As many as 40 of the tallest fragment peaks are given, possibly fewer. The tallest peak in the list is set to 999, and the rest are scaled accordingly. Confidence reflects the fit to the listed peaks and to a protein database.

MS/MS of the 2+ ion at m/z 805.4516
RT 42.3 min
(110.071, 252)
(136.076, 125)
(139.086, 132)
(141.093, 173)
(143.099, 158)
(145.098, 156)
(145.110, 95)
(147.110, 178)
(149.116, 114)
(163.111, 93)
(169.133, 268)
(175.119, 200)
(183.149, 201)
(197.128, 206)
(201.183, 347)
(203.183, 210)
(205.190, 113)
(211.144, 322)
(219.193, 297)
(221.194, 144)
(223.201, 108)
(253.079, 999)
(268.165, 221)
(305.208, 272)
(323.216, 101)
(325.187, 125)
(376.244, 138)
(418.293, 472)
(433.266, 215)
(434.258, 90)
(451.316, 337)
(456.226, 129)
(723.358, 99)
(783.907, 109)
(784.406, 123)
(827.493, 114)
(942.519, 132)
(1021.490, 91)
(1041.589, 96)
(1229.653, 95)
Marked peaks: y1 (451.316), y4 (827.493), y5 (942.519), y6 (1041.589), y8 (1229.653), b2 (211.144), a2 (183.149)
Best candidate: IPVAGMVDTFQK[iTRAQ8plex]
Confidence in the match: firm
Next best: none in contention
Modifications: an iTRAQ 8-plex tag on K12
Theoretical neutral mass: 1608.8852 Da
Explained intensity: 17%
Bond coverage: 6 of 11
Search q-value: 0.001
Neutral mass: 1608.889 Da
Residues the ladder does not order: I1-P2, V3-A4, G5-M6, T9-Q11

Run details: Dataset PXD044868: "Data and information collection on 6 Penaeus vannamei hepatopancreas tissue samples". The sample material stems from Penaeus vannamei. Sample conditions: material: hepatopancreas; treatment: white spot syndrome virus infection; time: 12 h post infection. Enzyme: trypsin. The experiment used Q Exactive HF as its mass spectrometer.